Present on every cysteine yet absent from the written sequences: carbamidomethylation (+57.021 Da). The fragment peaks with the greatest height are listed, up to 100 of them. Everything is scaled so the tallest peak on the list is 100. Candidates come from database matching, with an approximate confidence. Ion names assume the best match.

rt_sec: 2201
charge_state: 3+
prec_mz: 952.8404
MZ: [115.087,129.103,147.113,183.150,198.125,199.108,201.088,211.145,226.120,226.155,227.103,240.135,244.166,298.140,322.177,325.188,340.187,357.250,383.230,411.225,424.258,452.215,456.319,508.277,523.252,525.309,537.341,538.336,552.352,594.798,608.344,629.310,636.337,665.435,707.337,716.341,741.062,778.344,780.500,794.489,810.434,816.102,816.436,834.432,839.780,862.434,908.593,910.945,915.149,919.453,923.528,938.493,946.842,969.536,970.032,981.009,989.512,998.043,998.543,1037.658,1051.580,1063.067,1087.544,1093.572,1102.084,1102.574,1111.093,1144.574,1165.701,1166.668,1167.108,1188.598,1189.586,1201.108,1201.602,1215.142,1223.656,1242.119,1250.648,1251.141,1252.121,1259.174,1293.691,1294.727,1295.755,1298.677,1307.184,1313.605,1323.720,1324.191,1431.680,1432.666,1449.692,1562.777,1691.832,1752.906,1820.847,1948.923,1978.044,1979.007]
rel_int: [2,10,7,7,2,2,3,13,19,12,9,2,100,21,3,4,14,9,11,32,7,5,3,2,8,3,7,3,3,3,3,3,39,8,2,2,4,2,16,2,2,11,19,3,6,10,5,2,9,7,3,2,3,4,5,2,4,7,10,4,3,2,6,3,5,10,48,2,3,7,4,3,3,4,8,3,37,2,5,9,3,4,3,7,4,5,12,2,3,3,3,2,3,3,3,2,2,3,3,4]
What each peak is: 244.166 y2 | 1111.093 y21²⁺ | 636.337 b6 | 1223.656 y23²⁺ | 411.225 b4 | 298.140 int. PEA | 226.120 int. PQ | 780.500 y7 | 340.187 b3 | 211.145 b2 | 226.155 y2-H2O | 1307.184 b25²⁺ | 383.230 a4 | 862.434 b8 | 129.103 y1-H2O | 998.543 y19²⁺ M+1 | 1102.574 y21-NH3²⁺ | 1251.141 b24²⁺ M+1 | 915.149 y26³⁺ | 357.250 y3 | 227.103 int. PE | 1201.602 b23²⁺ M+1 | 523.252 int. PEAPQ | 998.043 y19²⁺ | 183.150 a2 | 919.453 b9 | 147.113 y1 | 424.258 int. PLNV | 1294.727 y11 | 537.341 int. PLNVI | 839.780 y24³⁺ | 1087.544 b11 | 1250.648 b24²⁺ | 452.215 int. PQPE | 1102.084 y21-H2O²⁺ | 1298.677 b25-NH3²⁺ | 908.593 y8 | 970.032 y18²⁺ M+1 | 1201.108 b23²⁺ | 325.188 int. PLN | 1259.174 y24²⁺ | 969.536 y18²⁺ | 608.344 a6 | 1188.598 b12 | 1562.777 b16 | 1691.832 b17 | 201.088 int. EA | 456.319 y4 | 1165.701 y10 | 1978.044 y19-NH3 | 1449.692 b15 | 946.842 prec-H2O³⁺ | 1431.680 b15-H2O | 322.177 b3-H2O | 1215.142 y23-NH3²⁺ | 1948.923 b19 | 1432.666 b15-NH3 | 508.277 b5 | 198.125 int. PQ-CO | 199.108 int. PE-CO | 1242.119 b24-NH3²⁺ | 1820.847 b18
Best hit: LPEAPQPEGPATSSSLQ(+0.98)EQKPLNVIPK
Confidence: weak, 50%
Lower-ranked matches: LPEAPQPEGPATSSSLQEQ(+0.98)KPLNVIPK (very weak, 25%); PLEAPQPEGPATSSSLQ(+0.98)EQKPLNVIPK (very weak, 20%)

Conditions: The specimen is from Homo sapiens. The sample was digested using trypsin. Ions fragmented via HCD.